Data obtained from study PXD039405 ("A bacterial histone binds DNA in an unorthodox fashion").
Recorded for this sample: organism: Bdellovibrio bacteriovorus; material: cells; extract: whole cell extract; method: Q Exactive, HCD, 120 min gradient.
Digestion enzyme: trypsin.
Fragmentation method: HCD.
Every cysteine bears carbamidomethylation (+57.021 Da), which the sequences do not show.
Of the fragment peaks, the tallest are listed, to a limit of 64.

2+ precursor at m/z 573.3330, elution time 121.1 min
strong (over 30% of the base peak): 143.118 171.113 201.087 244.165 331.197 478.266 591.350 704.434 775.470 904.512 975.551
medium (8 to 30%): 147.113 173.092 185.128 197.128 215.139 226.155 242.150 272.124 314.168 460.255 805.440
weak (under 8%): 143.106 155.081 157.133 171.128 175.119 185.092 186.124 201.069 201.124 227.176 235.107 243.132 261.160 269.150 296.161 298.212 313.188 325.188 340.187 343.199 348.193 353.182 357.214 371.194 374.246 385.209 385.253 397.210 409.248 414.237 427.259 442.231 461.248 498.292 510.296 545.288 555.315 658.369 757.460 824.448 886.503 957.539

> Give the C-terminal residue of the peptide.
The residue is lysine (K).

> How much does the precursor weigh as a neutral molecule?
1144.651 Da, found by subtracting 1.00728 from the m/z and multiplying the difference by 2.

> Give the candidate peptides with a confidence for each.
GLAEAILFSPK (99%)

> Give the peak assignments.
147.11: y(1) | 244.17: y(2) | 331.20: y(3) | 478.27: y(4) | 591.35: y(5) | 704.43: y(6) | 775.47: y(7) | 904.51: y(8) | 975.55: y(9) | 171.11: b(2) | 242.15: b(3) | 371.19: b(4) | 442.23: b(5) | 555.32: b(6) | 226.16: y(2)-H2O | 313.19: y(3)-H2O | 314.17: y(3)-NH3 | 460.26: y(4)-H2O | 757.46: y(7)-H2O | 886.50: y(8)-H2O | 957.54: y(9)-H2O | 353.18: b(4)-H2O | 143.12: a(2) | 343.20: a(4) | 414.24: a(5) | 157.13: LA-CO internal | 173.09: AE-CO internal | 185.09: SP internal | 185.13: LA internal | 201.09: AE internal | 227.18: IL internal | 235.11: FS internal | 261.16: LF internal | 272.12: AEA internal | 298.21: AIL internal | 348.19: LFS internal | 374.25: ILF internal | 385.21: LAEA internal
Another precursor seems to contribute: EIVFICPLR/2 at m/z 573.82, with 175.12: y(1) | 243.13: b(2) | 385.25: y(3) | 545.29: y(4) | 658.37: y(5) | 805.44: y(6)